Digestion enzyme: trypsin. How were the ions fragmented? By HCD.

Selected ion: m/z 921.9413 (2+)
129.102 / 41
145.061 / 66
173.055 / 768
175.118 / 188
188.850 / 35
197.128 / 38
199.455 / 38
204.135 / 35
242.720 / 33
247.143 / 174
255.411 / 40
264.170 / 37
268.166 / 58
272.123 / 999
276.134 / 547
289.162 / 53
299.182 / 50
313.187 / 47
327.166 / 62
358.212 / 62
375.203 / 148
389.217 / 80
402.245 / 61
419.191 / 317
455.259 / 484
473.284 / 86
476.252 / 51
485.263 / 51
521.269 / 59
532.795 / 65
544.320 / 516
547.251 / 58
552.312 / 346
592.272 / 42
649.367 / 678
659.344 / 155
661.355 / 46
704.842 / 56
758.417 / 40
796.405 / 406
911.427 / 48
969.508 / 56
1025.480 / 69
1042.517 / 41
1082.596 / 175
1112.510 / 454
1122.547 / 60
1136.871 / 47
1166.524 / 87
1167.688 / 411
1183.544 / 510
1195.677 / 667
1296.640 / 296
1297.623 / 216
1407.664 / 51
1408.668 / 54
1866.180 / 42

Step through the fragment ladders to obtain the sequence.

At charge 2+, a precursor m/z of 921.9413 gives a neutral mass of 1841.868 Da.

With water plus a proton (19.018) as the starting point, the y ladder from the C-terminus reads:
y1 175.118: +156.100 = R
y2 289.162: +114.044 = N
y3 402.245: +113.083 = L/I
y4 473.284: +71.039 = A
y5 544.320: +71.036 = A
y6 659.344: +115.024 = D
y7 796.405: +137.061 = H
y8 911.427: +115.022 = D
y9 1025.480: +114.053 = N
y10 1112.510: +87.030 = S
y11 1183.544: +71.034 = A
y12 1296.640: +113.096 = L/I
From the last y ion up to MH+: 546.24 = a stretch that the mass alone does not identify

Starting from a proton (1.007), the b series reads from the N-terminus:
b? 173.055: +172.048 = a gap that could be D + G
b? 272.123: +99.068 = V
b? 419.191: +147.068 = F
b? 547.251: +128.060 = Q

Reading, N- to C-terminus: <172.048>VFQLASNDHDAALNR (unresolved stretches are given as masses). I and L are not distinguished.

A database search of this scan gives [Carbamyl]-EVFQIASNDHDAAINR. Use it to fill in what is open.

[Carbamyl]-E weighs 172.048, for the gap of 172.048.
Whole peptide: calculated 1841.866 Da, measured 1841.868.

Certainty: very high, 99%
Ion assignments:
| m/z | ion |
|---|---|
| 145.06 | a1+ |
| 173.06 | b1+ |
| 175.12 | y1+ |
| 247.14 | internal VF |
| 272.12 | b2+ |
| 276.13 | internal FQ |
| 289.16 | y2+ |
| 313.19 | internal QIA |
| 375.20 | internal VFQ |
| 389.22 | internal FQI |
| 402.25 | y3+ |
| 419.19 | b3+ |
| 473.28 | y4+ |
| 544.32 | y5+ |
| 547.25 | b4+ |
| 592.27 | y11++ |
| 659.34 | y6+ |
| 796.41 | y7+ |
| 911.43 | y8+ |
| 1025.48 | y9+ |
| 1112.51 | y10+ |
| 1166.52 | b10-H2O+ |
| 1183.54 | y11+ |
| 1296.64 | y12+ |
| 1407.66 | y13-NH3+ |
| 1408.67 | y13-NH3+ 13C |